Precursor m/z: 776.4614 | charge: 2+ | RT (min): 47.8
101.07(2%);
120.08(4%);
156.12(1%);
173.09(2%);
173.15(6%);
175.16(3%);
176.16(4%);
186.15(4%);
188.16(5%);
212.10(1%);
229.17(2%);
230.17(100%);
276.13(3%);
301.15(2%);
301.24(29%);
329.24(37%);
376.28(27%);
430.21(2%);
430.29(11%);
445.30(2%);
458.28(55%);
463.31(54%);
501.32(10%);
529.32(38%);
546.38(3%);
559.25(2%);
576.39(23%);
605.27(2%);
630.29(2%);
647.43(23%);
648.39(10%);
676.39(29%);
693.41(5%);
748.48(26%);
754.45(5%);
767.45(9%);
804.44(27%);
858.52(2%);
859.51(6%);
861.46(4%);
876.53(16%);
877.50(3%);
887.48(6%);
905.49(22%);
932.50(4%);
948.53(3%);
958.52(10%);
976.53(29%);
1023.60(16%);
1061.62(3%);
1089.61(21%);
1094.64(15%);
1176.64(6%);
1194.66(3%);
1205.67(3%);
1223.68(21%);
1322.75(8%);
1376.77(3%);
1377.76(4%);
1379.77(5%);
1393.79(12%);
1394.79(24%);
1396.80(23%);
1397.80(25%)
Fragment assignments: whole tag (230.17) | b2 (458.28) | y2 (463.31) | b3 (529.32) | b1 (329.24) | b4 (676.39) | a1 (301.24) | b7 (976.53) | y1 (376.28) | b5 (804.44) | y5 (748.48) | y4 (647.43) | y3 (576.39) | b6 (905.49) | y9 (1223.68) | b8 (1089.61) | y6 (876.53) | y7 (1023.60) | y8 (1094.64) | a2 (430.29) | a3 (501.32) | a4 (648.39) | b7-18 (958.52) | prec-18^2 (767.45) | y6-17 (859.51) | b6-18 (887.48) | b9 (1176.64) | imm. F (120.08) | a7 (948.53) | y9-18 (1205.67) | a8 (1061.62) | int. FQ (276.13) | a6 (877.50) | y6-18 (858.52) | int. QTA (301.15) | y2-18 (445.30) | int. TA (173.09) | imm. Q (101.07)
Proposed peptides: {"(+229.16)-VEAFQTAISK(+229.16)": "99%"}
Formula: C65[13C]8H120N14[15N]2O20
Cleavages seen: 9 of 9
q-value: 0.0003
Precursor neutral mass: 1550.908 Da
Stretches of unproven order: none

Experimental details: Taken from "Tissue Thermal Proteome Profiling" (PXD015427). Species: Rattus norvegicus. The protease used was trypsin. MS/MS on Q Exactive, fragmentation by HCD.